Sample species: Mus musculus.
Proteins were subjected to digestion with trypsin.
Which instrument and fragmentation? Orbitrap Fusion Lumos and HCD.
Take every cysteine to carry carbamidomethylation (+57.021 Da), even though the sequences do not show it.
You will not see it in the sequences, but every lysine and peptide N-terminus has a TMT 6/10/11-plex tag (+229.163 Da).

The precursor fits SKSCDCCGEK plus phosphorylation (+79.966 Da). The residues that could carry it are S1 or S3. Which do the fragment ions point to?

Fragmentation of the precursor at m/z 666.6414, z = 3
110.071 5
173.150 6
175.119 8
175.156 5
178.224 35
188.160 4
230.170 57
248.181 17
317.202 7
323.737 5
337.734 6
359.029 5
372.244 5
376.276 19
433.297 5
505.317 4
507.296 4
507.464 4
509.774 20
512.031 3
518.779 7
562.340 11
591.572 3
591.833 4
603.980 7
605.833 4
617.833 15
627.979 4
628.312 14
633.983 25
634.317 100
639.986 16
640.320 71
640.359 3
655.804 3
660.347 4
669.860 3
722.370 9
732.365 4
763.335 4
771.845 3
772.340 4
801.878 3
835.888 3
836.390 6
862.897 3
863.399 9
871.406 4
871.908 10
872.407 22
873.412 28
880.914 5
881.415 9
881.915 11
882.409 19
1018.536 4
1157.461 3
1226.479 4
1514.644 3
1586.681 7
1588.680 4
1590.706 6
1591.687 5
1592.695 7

The site turns out to be S3: SKS[+79.9663]CDCCGEK. A fit to b1 at 317.202 and b2^2 at 337.734 is obtained with S3 and not with S1.

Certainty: confident
Fragment annotation: 230.17 = intact tag; 633.98 = parent-98^3; 509.77 = b5-98^2; 376.28 = y1; 882.41 = y5; 562.34 = y3; 722.37 = y4; 317.20 = b1; 337.73 = b2^2; 372.24 = b3-98^2; 1226.48 = y8-98; 505.32 = y2; 1018.54 = b5-98; 1157.46 = y7